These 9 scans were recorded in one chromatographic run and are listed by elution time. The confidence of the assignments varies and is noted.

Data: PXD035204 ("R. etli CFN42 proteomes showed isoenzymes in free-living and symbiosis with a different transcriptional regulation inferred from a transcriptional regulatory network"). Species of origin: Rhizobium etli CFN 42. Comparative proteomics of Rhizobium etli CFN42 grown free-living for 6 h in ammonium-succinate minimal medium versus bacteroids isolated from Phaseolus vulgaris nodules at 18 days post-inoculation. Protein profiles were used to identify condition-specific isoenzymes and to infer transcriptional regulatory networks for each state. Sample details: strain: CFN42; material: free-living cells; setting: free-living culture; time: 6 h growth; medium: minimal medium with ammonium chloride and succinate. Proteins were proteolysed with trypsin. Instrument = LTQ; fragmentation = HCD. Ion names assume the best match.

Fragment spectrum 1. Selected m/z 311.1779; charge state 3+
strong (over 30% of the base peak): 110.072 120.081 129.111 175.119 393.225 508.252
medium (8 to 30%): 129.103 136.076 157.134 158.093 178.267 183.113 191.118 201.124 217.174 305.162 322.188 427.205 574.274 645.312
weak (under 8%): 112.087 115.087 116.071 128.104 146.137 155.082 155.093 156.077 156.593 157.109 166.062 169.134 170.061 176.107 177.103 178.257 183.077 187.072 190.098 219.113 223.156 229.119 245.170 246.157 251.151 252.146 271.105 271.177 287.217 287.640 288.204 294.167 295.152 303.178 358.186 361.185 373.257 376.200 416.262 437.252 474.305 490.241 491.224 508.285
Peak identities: no ion series assigned
Peptide call: unknown

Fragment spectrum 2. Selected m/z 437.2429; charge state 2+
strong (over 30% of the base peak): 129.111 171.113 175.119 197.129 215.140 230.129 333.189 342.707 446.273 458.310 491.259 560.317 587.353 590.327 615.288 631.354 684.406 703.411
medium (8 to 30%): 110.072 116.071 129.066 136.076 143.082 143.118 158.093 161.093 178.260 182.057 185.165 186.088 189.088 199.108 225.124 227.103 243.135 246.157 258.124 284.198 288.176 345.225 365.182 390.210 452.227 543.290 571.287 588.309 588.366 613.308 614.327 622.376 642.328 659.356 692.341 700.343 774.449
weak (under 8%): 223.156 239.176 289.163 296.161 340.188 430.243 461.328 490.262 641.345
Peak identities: 175.119 = y1 | 246.157 = y2 | 333.189 = y3 | 446.273 = y4 | 560.317 = y5 | 631.354 = y6 | 243.135 = b2 | 158.093 = y1-NH3 | 543.290 = y5-NH3 | 614.327 = y6-NH3 | 225.124 = b2-H2O | 296.161 = b3-H2O | 215.140 = a2
Peptide call: EIANLSAR
Reliability: 98%
Could also be: -
Bond coverage: 6 of 7

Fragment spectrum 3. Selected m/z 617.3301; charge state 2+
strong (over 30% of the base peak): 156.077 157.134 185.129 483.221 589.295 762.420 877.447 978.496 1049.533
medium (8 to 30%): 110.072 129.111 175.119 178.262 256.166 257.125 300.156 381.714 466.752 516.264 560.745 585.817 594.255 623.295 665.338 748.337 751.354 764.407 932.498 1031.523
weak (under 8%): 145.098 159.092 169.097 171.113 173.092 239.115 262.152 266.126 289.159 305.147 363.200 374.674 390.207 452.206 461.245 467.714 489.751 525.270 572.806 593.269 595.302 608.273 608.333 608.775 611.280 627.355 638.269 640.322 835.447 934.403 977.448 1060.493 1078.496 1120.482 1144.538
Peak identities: no ion series assigned
Peptide call: none found

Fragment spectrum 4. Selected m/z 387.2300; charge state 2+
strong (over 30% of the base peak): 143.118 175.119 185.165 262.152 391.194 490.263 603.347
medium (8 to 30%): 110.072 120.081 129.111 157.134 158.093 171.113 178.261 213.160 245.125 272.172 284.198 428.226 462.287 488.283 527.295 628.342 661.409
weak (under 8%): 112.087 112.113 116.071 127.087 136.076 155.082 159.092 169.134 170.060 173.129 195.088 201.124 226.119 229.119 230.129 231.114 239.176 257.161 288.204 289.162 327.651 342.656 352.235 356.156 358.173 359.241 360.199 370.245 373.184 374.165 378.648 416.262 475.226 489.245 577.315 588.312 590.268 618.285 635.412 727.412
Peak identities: 175.119 = y1 | 262.152 = y2 | 391.194 = y3 | 490.263 = y4 | 603.347 = y5 | 171.113 = b2 | 284.198 = b3 | 158.093 = y1-NH3 | 245.125 = y2-NH3 | 373.184 = y3-H2O | 374.165 = y3-NH3 | 143.118 = a2 | 185.165 = LV-CO internal | 201.124 = VE-CO internal | 213.160 = LV internal | 229.119 = VE internal | 112.087 = imm(R-NH3)
Peptide call: GLLVESR
Reliability: 80%
Could also be: -

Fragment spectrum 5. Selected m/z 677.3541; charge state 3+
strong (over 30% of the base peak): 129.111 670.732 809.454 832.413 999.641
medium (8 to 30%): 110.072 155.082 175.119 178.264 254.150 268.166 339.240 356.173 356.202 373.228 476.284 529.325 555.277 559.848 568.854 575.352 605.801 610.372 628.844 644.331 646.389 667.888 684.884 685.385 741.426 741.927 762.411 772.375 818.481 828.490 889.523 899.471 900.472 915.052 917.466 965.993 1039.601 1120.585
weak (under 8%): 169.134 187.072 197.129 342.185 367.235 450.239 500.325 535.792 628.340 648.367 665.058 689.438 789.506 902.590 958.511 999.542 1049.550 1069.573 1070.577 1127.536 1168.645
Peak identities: 175.119 = y1 | 605.801 = y9++ | 832.413 = y13++ | 917.466 = y15++ | 965.993 = y16++ | 644.331 = y16+++ | 197.129 = b2 | 254.150 = b3 | 367.235 = b4 | 169.134 = a2 | 339.240 = a4 | 268.166 = PGL internal | 110.072 = imm(H)
Peptide call: VPGLPQLDQQDREELHR
Reliability: 90%
Could also be: -
Bond coverage: 6 of 16

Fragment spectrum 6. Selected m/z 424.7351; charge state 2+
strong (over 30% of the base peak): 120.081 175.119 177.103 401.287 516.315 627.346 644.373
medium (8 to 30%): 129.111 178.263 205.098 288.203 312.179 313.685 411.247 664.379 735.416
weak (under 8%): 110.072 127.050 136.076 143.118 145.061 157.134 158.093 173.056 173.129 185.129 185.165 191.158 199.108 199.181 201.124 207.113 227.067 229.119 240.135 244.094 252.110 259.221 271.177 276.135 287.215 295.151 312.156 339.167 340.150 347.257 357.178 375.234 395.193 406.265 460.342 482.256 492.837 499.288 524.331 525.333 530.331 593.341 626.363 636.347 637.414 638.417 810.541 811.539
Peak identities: 175.119 = y1 | 288.203 = y2 | 401.287 = y3 | 516.315 = y4 | 644.373 = y5 | 205.098 = b2 | 158.093 = y1-NH3 | 271.177 = y2-NH3 | 499.288 = y4-NH3 | 626.363 = y5-H2O | 627.346 = y5-NH3 | 313.685 = y5-H2O++ | 177.103 = a2 | 201.124 = DL-CO internal | 229.119 = DL internal | 244.094 = QD internal | 276.135 = FQ internal | 357.178 = QDL internal | 120.081 = imm(F)
Peptide call: GFQDLLR
Reliability: 95%
Could also be: -
Bond coverage: 5 of 6

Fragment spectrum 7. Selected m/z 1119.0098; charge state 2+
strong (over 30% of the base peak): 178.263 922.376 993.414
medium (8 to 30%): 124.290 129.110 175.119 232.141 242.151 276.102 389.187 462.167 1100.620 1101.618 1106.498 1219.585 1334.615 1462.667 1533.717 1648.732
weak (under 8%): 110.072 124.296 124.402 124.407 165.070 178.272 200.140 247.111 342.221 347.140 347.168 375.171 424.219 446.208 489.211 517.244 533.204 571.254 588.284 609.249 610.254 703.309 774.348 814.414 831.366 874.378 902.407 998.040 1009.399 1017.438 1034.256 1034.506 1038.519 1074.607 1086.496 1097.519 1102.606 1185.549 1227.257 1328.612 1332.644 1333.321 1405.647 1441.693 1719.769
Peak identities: no ion series assigned
Peptide call: no confident match

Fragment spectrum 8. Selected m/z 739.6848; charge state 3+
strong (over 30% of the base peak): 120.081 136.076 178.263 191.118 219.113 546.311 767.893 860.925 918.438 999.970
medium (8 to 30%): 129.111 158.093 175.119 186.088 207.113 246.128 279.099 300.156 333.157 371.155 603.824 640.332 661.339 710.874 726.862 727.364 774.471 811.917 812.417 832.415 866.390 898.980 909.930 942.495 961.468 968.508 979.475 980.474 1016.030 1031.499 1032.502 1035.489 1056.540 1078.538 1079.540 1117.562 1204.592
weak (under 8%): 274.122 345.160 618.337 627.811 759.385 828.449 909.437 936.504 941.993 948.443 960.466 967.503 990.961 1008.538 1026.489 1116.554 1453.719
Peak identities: 175.119 = y1 | 618.337 = y5 | 546.311 = y9++ | 603.824 = y10++ | 661.339 = y11++ | 710.874 = y12++ | 767.893 = y13++ | 832.415 = y14++ | 860.925 = y15++ | 918.438 = y16++ | 999.970 = y17++ | 1035.489 = y18++ | 219.113 = b2 | 158.093 = y1-NH3 | 828.449 = y7-NH3 | 759.385 = y13-NH3++ | 909.437 = y16-H2O++ | 909.930 = y16-NH3++ | 990.961 = y17-H2O++ | 1026.489 = y18-H2O++ | 191.118 = a2 | 279.099 = YD internal | 120.081 = imm(F) | 136.076 = imm(Y)
Peptide call: FAYDGENVDDFVARPQFAR
Reliability: 99%
Could also be: -
Bond coverage: 12 of 18

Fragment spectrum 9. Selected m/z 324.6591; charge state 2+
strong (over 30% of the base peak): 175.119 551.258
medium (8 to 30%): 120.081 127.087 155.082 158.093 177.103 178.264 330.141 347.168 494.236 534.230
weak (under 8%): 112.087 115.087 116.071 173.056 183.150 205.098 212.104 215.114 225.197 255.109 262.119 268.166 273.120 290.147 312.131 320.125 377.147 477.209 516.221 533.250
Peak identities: no ion series assigned
Peptide call: not identified